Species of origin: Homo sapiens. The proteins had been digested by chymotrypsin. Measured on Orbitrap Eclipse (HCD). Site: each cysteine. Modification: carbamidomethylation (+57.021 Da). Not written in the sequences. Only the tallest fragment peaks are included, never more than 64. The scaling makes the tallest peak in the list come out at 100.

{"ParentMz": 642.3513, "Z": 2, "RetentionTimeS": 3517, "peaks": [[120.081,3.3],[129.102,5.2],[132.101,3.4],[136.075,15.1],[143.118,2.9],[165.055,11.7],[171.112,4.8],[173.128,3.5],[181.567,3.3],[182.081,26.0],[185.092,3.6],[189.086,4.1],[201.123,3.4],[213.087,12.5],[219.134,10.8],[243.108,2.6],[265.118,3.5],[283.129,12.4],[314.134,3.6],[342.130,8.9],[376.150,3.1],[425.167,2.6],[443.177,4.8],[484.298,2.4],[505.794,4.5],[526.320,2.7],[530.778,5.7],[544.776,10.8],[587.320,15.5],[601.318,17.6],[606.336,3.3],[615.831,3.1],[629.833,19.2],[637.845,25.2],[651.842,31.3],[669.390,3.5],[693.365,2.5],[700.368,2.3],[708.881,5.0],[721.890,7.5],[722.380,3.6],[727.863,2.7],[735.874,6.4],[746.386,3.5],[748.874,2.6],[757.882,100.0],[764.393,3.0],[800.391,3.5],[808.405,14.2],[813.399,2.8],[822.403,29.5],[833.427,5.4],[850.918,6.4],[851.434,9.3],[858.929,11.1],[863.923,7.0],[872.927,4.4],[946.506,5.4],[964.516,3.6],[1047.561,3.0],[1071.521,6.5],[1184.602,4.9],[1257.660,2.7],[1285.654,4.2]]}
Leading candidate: AVLQGHSASITSL
Est. probability: 65%
Next best: AVLQGHSASITSI 25%
I/L variants: identical fragment masses.
Explained peaks under the best match: y2+ = 219.134, b9+ = 851.434, b9-H2O+ = 833.427, b10-H2O+ = 946.506, b2+ = 171.112, b10+ = 964.516, b8-H2O+ = 746.386, y1+ = 132.101, y2-H2O+ = 201.123, b6+ = 606.336, b11-H2O+ = 1047.561, a2+ = 143.118, b7+ = 693.365